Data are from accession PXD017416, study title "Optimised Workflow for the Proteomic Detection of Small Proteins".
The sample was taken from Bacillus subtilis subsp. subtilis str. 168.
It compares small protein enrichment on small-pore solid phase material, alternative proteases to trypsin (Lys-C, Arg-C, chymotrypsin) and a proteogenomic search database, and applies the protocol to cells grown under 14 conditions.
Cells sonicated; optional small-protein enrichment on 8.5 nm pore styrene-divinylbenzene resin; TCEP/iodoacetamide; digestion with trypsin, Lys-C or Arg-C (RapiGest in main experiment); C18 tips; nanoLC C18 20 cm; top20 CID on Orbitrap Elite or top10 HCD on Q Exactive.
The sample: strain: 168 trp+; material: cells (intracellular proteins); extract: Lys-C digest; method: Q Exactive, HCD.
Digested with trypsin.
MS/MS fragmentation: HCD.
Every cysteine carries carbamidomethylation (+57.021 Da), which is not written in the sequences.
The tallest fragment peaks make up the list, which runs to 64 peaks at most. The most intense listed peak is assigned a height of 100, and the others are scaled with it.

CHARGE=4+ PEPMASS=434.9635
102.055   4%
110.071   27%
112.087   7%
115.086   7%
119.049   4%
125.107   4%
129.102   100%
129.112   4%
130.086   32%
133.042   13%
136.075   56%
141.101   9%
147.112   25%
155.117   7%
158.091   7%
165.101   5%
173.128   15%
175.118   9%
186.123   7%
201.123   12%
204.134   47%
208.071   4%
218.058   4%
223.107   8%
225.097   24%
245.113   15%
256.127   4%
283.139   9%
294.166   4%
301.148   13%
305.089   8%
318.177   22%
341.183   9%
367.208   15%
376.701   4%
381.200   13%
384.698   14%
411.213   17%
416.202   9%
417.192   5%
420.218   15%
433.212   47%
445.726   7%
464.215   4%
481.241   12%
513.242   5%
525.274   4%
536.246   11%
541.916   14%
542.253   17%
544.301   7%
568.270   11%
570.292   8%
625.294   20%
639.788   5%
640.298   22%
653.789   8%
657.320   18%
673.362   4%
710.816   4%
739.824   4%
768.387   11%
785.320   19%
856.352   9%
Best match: LSHRVCKACGSYNGK [firm]
Theoretical neutral mass: 1735.8246 Da
Precursor mass error: +0.1 ppm
Intensity explained: 59%
Protein match: Large ribosomal subunit protein bL32 (rpmF, O34687)
Location: 38-52
Species: Bacillus subtilis
Neutral mass: 1735.825 Da
Order not shown by the fragments: H3-K7
Ions assigned:
147.112  y1
204.134  y2
318.177  y3
481.241  y4
568.270  y5
625.294  y6
785.320  y7
856.352  y8
541.916  y14 3+
201.123  b2
129.102  y1-H2O
130.086  y1-NH3
186.123  y2-H2O
301.148  y3-NH3
464.215  y4-NH3
173.128  a2
305.089  internal-CGS
381.200  internal-SHR
417.192  internal-KACG
544.301  internal-RVCK
110.071  immonium H
112.087  immonium R-NH3
129.112  immonium R
133.042  immonium C(cam)
136.075  immonium Y
542.253  y14 3+ M+1